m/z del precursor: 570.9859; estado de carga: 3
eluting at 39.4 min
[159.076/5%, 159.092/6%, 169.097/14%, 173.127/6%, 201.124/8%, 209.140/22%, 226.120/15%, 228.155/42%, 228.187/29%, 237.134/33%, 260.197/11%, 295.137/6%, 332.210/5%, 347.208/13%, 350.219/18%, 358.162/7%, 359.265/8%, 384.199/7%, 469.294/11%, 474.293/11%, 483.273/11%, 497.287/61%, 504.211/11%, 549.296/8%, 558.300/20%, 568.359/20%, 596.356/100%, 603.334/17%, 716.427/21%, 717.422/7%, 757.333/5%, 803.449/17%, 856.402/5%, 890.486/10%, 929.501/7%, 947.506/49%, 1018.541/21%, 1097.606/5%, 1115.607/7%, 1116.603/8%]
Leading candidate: HVIFVPAGSSLEDVLK
Certainty: confident, 99%
Also possible: nothing close
Elemental formula: C79H127N19O23
Precursor error: +0.4 ppm
Organism: Equus caballus
Peak annotations:
169.097 → internal PA
173.127 → internal SL-CO
201.124 → internal SL
209.140 → a2
226.120 → internal PAG
237.134 → b2
260.197 → y2
332.210 → b3-H2O
347.208 → b6++
350.219 → b3
358.162 → internal LED
359.265 → y3
469.294 → a4
474.293 → y4
497.287 → b4
549.296 → y11-H2O++
558.300 → y11++
568.359 → a5
596.356 → b5
603.334 → y5
716.427 → y6
803.449 → y7
890.486 → y8
929.501 → y9-H2O
947.506 → y9
1018.541 → y10
1115.607 → y11
1116.603 → y11 M+1

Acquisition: The sample derives from Equus caballus. Experimental condition: material: spermatozoa (semen pellet). Protease for the digest: trypsin. Mass spectrometer: Q Exactive HF. Fragmentation method: HCD.